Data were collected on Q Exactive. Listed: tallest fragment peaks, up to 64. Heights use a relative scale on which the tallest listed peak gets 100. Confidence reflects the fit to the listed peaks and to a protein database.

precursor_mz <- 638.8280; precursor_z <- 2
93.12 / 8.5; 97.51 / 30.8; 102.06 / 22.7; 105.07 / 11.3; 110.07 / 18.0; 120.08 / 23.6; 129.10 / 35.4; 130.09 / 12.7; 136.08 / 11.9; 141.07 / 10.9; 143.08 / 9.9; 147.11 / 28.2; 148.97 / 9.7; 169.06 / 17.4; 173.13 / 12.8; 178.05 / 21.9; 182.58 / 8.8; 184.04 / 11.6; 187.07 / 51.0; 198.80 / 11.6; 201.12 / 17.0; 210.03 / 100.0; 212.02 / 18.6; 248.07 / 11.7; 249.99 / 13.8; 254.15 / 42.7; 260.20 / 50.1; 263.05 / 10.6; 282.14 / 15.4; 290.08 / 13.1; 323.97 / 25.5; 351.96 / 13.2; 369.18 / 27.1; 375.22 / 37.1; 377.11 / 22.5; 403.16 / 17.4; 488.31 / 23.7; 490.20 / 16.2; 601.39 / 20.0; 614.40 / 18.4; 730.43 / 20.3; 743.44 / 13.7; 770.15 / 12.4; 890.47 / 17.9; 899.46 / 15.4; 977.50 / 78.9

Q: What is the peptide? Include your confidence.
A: EGISC[Carbamidomethyl]ELIDLK 99%

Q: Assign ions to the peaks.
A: 102.06 is a1 | 129.10 is y1-18 | 130.09 is y1-17 | 147.11 is y1 | 169.06 is b2-18 | 173.13 is IS-28 internal | 187.07 is b2 | 201.12 is IS internal | 248.07 is SC[Carbamidomethyl] internal | 260.20 is y2 | 282.14 is b3-18 | 290.08 is C[Carbamidomethyl]E internal | 369.18 is b4-18 | 375.22 is y3 | 377.11 is SC[Carbamidomethyl]E internal | 403.16 is C[Carbamidomethyl]EL internal | 488.31 is y4 | 490.20 is ISC[Carbamidomethyl]E internal | 601.39 is y5 | 730.43 is y6 | 890.47 is y7 | 977.50 is y8